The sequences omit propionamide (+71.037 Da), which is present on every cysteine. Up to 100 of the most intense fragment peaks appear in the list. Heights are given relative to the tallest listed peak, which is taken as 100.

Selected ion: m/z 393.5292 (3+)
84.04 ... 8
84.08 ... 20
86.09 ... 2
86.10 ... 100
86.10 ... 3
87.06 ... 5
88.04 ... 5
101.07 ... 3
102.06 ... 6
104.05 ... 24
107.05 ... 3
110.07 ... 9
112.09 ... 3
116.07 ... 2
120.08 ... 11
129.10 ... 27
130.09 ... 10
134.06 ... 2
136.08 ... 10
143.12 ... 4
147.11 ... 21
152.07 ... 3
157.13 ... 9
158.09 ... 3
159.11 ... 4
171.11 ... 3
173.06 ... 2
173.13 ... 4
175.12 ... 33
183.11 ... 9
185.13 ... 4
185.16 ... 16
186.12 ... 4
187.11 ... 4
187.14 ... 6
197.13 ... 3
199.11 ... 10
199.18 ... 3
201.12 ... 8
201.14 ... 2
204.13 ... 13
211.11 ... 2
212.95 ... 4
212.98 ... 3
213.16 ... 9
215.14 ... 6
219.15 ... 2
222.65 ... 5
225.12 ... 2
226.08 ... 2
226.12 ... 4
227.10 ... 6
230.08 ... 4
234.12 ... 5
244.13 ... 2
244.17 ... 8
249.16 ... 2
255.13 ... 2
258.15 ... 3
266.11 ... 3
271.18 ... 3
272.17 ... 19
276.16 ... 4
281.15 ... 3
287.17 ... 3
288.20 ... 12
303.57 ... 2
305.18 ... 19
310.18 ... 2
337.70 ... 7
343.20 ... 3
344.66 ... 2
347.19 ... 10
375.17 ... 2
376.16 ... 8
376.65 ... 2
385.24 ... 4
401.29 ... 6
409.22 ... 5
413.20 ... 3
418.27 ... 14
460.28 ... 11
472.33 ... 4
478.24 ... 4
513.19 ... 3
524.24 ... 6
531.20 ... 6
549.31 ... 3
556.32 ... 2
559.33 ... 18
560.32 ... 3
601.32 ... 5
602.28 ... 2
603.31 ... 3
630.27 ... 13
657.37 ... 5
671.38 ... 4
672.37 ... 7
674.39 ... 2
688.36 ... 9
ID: DGDKDVMITGK - 99%
Modified residues: none | Share of listed intensity explained: 41% | Bond coverage: 7 of 10 | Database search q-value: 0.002 | Protein match: Plexin-B2 (PLXNB2, G3X755) | Protein positions: 1391-1401 | Neutral mass: 1177.566 Da | Residues the ladder does not order: D1-G2, D3-D5
Interpreted peaks: 84.08 is K-NH3 immonium, 86.10 is L/I immonium, 88.04 is a1, 104.05 is M immonium, 129.10 is y1-H2O, 130.09 is y1-NH3, 147.11 is y1, 173.06 is b2, 186.12 is y2-H2O, 187.11 is y2-NH3, 201.12 is y4-NH3^2, 204.13 is y2, 287.17 is y3-H2O, 305.18 is y3, 418.27 is y4, 513.19 is b5-H2O, 531.20 is b5, 549.31 is y5, 630.27 is b6

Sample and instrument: The sample derives from Bos taurus. The sample: strain: German Holstein; material: kidney cortex and medulla; medium: total mixed ration, 15% crude protein. Cleavage enzyme: trypsin. Acquired on Q Exactive HF.